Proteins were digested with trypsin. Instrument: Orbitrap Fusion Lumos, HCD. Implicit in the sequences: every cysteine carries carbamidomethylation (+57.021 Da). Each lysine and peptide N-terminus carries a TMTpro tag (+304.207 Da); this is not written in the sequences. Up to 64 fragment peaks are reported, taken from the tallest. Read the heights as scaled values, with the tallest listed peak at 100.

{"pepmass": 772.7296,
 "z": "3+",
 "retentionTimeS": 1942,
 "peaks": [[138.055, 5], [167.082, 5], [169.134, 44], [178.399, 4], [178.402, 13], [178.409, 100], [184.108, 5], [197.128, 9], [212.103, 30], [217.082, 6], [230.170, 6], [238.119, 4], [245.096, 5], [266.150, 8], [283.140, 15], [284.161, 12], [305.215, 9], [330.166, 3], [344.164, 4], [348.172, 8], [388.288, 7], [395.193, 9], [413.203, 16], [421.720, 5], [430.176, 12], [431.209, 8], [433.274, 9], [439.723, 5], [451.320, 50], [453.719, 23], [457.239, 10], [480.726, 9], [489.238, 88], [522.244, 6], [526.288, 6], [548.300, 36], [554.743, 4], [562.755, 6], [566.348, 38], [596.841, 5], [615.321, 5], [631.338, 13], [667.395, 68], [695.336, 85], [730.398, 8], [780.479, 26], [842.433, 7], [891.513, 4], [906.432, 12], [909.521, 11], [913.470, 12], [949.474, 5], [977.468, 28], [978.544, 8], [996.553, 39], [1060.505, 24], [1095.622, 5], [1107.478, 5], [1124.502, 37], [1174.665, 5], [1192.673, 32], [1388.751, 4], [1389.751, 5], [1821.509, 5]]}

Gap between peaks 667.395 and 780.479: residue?
The two peaks differ by 113.084; this matches leucine or isoleucine (L/I), residue mass 113.084.

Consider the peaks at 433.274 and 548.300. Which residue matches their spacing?
Here the gap is 115.026, a match for aspartate (D) with its residue mass of 115.027.

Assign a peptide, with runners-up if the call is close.
  QDM(ox)PNAM(ox)PVSELTDK [99%]

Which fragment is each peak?
451.320 is y1, 566.348 is y2, 667.395 is y3, 780.479 is y4, 909.521 is y5, 996.553 is y6, 1095.622 is y7, 1192.673 is y8, 596.841 is y8^2, 433.274 is b1, 548.300 is b2, 695.336 is b3, 906.432 is b5, 977.468 is b6, 1124.502 is b7, 891.513 is y5-18, 978.544 is y6-18, 1174.665 is y8-18, 631.338 is b3-64, 842.433 is b5-64, 913.470 is b6-64, 1060.505 is b7-64, 1107.478 is b7-17, 949.474 is a6, 169.134 is int. PV-28, 184.108 is int. PN-28, 197.128 is int. PV, 212.103 is int. PN, 217.082 is int. SE, 245.096 is int. M(ox)P, 266.150 is int. PVS-18, 283.140 is int. PNA, 284.161 is int. PVS, 330.166 is int. SEL, 344.164 is int. M(ox)PV, 413.203 is int. PVSE, 430.176 is int. M(ox)PNA, 526.288 is int. PVSEL, 305.215 is whole tag

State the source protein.
ADP-ribosylation factor 5 (ARF5, P84085), residues 128 to 142.

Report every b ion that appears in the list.
b1, b2, b3, b5, b6 and b7.

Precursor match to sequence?
Expected m/z 772.7284; deviation +1.5 ppm.